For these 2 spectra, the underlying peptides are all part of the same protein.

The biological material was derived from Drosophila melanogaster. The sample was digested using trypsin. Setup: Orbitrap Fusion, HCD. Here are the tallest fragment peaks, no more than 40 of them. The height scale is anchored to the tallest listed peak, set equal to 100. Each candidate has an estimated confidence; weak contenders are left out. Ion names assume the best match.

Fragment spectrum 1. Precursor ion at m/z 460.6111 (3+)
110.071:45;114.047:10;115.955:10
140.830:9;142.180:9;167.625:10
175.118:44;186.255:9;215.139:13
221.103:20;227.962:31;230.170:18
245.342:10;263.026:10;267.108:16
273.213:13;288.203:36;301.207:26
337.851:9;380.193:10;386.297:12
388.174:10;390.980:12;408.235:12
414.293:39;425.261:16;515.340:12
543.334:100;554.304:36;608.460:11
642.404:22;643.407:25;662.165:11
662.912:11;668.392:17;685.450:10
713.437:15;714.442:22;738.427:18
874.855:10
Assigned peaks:
- 175.118: y1 +R
- 288.203: y2 +I
- 425.261: y3 +H
- 554.304: y4 +E
- 738.427: y6 +AI
- 301.207: b1 +[+229.1629]-A
- 414.293: b2 +L
- 543.334: b3 +E
- 642.404: b4 +V
- 713.437: b5 +A
- 408.235: y3-NH3
- 273.213: a1
- 386.297: a2
- 515.340: a3
- 267.108: internal EH
- 380.193: internal IEH
- 110.071: immonium H
- 230.170: whole tag
Best match: [+229.1629]-ALEVAIEHIR (confidence 0.99)

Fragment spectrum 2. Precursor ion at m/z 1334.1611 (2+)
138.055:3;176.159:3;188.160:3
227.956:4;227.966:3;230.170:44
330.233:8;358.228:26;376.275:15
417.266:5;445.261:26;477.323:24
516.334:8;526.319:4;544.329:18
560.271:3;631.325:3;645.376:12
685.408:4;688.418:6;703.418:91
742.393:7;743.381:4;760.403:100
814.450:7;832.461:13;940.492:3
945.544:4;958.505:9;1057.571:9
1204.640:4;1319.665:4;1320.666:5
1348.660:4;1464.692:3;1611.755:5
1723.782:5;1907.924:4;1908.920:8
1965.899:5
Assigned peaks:
- 376.275: y1 +K[+229.1629]
- 477.323: y2 +T
- 703.418: y4 +PE
- 832.461: y5 +E
- 945.544: y6 +L
- 1348.660: y9 +EC[+57.0215]N
- 1907.924: y14
- 358.228: b1 +[+229.1629]-Q
- 445.261: b2 +S
- 544.329: b3 +V
- 645.376: b4 +T
- 760.403: b5 +D
- 958.505: b7 +PT
- 1057.571: b8 +V
- 1204.640: b9 +F
- 1319.665: b10 +D
- 685.408: y4-H2O
- 814.450: y5-H2O
- 526.319: b3-H2O
- 742.393: b5-H2O
- 743.381: b5-NH3
- 940.492: b7-H2O
- 330.233: a1
- 417.266: a2
- 516.334: a3
- 560.271: internal PTVFD
- 230.170: whole tag
- 1320.666: b10 iso1
- 1908.920: y14 iso1
Best match: [+229.1629]-QSVTDPTVFDEC[+57.0215]NLEPETK[+229.1629] (confidence 0.99)

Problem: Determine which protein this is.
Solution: Eukaryotic translation initiation factor 2 subunit 1 (eIF2alpha, P41374).

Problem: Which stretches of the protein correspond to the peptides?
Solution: QSVTDPTVFDECNLEPETK (153-171), ALEVAIEHIR (248-257).

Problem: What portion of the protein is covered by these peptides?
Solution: The coverage comes to 29 of 341 residues, or 9%.